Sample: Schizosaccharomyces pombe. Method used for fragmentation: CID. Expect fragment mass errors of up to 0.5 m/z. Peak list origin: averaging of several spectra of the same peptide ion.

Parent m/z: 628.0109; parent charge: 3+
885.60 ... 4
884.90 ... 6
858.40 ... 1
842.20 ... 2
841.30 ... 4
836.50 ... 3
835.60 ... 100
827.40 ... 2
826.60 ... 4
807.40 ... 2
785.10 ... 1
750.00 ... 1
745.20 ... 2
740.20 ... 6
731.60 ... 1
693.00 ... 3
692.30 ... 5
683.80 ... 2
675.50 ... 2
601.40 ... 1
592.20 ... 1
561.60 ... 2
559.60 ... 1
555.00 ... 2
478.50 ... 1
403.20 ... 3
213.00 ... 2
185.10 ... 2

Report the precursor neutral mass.
By the relation M = (m/z − 1.00728) × 3, M is 1881.011 Da.

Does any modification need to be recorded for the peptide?
No.

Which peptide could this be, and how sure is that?
IVGNDFGAHLLQTLVER
ID confidence: 99%

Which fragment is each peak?
- 403.20: y3
- 555.00: y9²⁺
- 692.30: y12²⁺
- 835.60: y15²⁺
- 884.90: y16²⁺
- 213.00: b2
- 740.20: b14²⁺
- 841.30: y7-NH3
- 842.20: y7-NH3 iso1

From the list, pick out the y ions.
y3, y9, y12, y15 and y16.